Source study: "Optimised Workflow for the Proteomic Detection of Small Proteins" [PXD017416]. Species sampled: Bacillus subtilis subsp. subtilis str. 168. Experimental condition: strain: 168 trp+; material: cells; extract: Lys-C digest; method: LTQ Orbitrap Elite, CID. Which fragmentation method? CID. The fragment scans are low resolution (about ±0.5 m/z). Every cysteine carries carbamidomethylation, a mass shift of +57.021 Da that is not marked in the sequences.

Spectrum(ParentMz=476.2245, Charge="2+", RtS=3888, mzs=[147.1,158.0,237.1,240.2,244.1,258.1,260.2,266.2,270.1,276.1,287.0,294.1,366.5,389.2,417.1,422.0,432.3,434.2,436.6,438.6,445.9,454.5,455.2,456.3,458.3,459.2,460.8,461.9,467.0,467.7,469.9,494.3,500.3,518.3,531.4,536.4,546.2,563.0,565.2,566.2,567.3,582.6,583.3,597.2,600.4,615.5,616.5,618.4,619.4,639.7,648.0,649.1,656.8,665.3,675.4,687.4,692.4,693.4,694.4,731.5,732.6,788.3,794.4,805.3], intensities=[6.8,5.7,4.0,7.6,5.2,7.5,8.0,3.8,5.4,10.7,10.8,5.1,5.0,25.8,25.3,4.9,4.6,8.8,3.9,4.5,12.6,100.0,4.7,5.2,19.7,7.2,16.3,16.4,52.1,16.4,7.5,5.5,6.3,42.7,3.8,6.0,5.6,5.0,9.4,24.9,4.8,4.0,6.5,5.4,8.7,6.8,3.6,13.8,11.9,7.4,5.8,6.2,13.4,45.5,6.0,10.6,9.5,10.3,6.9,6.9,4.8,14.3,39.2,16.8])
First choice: (carb)-NEFEEIK
Confidence: likely, 70%
Competing matches: something unlisted, unlikely, 30%
Fragment assignments:
- 467.0: precursor-H2O^2
- 665.3: y5
- 518.3: y4
- 794.4: y6
- 389.2: y3
- 417.1: b3-NH3
- 805.3: b6
- 788.3: b6-NH3
- 287.0: b2
- 692.4: b5
- 434.2: b3
- 260.2: y2
- 147.1: y1
- 500.3: y4-H2O
- 158.0: b1
- 546.2: b4-NH3
- 270.1: b2-NH3